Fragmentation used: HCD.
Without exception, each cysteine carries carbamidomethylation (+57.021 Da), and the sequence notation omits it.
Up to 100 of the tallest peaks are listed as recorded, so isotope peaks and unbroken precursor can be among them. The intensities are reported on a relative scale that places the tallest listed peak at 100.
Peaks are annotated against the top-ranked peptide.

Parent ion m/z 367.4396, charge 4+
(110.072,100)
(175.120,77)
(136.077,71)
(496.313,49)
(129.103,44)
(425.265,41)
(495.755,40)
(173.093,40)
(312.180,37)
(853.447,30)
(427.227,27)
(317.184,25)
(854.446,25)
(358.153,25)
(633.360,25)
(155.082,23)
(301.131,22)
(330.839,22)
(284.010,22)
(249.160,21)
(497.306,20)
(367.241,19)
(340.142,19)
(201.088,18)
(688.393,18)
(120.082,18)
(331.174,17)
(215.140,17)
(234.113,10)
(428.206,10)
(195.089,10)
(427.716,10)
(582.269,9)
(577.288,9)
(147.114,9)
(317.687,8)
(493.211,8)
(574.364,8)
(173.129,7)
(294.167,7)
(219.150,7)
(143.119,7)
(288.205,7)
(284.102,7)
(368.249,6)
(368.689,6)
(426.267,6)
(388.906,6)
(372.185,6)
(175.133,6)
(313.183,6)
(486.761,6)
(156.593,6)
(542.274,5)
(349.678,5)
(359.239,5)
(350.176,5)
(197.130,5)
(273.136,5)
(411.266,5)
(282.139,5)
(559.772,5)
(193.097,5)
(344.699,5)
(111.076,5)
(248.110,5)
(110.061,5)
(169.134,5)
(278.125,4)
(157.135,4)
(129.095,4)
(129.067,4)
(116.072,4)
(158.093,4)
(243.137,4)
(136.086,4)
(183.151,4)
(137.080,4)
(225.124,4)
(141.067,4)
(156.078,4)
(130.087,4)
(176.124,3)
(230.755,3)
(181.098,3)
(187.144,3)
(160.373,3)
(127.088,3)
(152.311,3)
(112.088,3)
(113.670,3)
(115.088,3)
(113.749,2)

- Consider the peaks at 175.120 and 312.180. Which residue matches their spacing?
  The step is 137.060; histidine (H) has residue mass 137.059 and matches it.

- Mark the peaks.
  110.072 (imm. H), 111.076 (imm. H M+1), 112.088 (imm. R-NH3), 136.077 (imm. Y), 137.080 (imm. Y M+1), 156.593 (y2++), 158.093 (y1-NH3), 173.093 (a2), 175.120 (y1), 176.124 (y1 M+1), 195.089 (internal HG), 201.088 (b2), 215.140 (internal EL-CO), 225.124 (internal EL-H2O), 243.137 (internal EL), 273.136 (internal YH-CO), 294.167 (y2-H2O), 301.131 (internal YH), 312.180 (y2), 313.183 (y2 M+1), 317.184 (y5++), 317.687 (y5++ M+1), 330.839 (y8+++), 331.174 (y8+++ M+1), 349.678 (y11++++), 358.153 (internal YHG), 425.265 (y3), 426.267 (y3 M+1), 427.227 (y7++), 495.755 (y8++), 577.288 (y9++), 633.360 (y5), 853.447 (y7), 854.446 (y7 M+1)

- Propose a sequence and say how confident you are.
  1. AELYHGYHAIHR (confidence 0.99)